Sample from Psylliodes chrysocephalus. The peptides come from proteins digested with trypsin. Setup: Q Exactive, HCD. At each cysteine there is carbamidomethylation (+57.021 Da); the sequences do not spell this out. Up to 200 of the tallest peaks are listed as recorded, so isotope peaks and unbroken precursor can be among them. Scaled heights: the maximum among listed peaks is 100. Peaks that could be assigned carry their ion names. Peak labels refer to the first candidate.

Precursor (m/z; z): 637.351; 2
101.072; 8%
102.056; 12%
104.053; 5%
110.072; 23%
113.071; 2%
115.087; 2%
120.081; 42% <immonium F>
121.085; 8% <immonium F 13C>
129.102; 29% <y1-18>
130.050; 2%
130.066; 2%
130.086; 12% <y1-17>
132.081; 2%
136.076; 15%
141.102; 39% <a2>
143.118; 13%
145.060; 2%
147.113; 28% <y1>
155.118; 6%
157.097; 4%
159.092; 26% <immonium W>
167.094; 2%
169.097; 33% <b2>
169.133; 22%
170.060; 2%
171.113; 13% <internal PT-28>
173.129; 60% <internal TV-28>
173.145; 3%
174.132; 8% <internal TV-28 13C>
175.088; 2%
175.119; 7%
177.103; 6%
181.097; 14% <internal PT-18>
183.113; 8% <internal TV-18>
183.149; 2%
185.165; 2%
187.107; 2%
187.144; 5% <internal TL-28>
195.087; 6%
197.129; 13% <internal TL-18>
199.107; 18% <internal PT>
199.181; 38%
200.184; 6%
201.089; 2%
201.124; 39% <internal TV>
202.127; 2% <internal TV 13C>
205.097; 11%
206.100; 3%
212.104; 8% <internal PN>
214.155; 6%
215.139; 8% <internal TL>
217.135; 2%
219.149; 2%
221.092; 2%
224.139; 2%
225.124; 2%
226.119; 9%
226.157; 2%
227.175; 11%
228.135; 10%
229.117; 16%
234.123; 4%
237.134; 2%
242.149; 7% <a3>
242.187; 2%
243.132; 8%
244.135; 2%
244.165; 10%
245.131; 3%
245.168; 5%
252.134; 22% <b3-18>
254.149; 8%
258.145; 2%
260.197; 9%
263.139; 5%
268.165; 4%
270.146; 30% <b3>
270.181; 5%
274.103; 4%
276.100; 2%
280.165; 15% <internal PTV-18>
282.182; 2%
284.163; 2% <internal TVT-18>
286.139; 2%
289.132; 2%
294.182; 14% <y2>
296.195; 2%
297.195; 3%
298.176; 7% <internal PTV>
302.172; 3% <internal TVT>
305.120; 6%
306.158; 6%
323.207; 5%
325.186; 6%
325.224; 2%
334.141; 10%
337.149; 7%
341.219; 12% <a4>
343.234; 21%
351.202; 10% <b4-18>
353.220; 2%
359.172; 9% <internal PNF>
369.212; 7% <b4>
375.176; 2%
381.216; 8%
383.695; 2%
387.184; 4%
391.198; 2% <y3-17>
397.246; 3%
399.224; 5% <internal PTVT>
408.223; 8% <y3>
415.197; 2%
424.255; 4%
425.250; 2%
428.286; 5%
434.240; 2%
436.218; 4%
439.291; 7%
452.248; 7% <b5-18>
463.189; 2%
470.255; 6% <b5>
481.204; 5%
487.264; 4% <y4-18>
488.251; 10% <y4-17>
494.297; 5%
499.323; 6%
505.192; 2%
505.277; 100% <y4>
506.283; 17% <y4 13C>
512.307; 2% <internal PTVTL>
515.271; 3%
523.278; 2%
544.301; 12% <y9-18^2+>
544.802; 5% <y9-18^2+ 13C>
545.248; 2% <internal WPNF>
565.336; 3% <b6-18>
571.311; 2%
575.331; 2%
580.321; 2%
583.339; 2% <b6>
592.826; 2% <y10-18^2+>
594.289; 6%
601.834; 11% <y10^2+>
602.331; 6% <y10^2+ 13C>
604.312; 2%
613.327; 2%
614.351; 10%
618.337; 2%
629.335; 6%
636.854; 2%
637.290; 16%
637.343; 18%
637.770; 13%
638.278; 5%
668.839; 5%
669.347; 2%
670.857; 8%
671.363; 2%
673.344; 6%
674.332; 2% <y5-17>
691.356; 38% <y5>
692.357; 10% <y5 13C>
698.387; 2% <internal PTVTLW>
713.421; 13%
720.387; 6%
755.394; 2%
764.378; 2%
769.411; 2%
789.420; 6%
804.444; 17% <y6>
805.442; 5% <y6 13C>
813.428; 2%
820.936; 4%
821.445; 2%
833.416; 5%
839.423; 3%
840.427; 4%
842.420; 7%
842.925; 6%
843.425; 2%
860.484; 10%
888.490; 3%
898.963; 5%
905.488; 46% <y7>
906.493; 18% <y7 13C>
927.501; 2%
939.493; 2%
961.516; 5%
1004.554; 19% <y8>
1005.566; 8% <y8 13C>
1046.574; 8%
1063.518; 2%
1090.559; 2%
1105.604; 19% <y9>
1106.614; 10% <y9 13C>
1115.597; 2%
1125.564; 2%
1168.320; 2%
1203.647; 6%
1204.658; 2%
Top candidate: APTVTLWPNFK
Match confidence: very strong
Modified residues: none
Theoretical neutral mass: 1272.6867 Da
Matched intensity: 57%
Bonds covered: 10 of 10
Protein: Annexin (PSYICH_LOCUS1596, A0A9P0CGE6)
Protein positions: 2-12
Organism: Psylliodes chrysocephalus
Neutral mass: 1272.687 Da
Order not fixed by the main ion series: none